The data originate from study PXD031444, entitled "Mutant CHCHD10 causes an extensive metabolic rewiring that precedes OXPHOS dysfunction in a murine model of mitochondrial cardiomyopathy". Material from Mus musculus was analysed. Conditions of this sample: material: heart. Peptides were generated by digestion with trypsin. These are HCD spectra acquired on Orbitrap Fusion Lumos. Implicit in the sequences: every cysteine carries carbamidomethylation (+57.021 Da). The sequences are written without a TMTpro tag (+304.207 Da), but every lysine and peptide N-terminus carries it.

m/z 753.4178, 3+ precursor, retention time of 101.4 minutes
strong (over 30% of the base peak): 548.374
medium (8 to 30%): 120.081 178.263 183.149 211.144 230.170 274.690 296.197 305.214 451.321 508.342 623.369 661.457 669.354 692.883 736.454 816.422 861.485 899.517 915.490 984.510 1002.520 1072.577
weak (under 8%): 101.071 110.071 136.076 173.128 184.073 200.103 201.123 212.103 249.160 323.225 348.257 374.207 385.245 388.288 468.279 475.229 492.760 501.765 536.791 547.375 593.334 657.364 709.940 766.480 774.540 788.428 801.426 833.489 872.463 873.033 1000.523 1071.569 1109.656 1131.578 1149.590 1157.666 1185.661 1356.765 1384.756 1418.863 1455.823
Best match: YSNFVSFPLYLN(deam)GK
Reliability: very strong
Elemental formula: C96[13C]14H162N18[15N]4O28
Error: +1.6 ppm
Bond coverage: 11 of 13
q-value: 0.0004
Species: Mus musculus
Observed mass: 2257.232 Da
Stretches of unproven order: S2-N3, P8-L9
Ion assignments:
120.081 imm F
136.076 imm Y
305.214 tag ion
374.207 int(PLY)
451.321 y1
468.279 b1
508.342 y2
623.369 y3
669.354 b3
736.454 y4
788.428 a4
816.422 b4
899.517 y5
915.490 b5
984.510 b6-18
1002.520 b6
1109.656 y7
1131.578 b7-18
1149.590 b7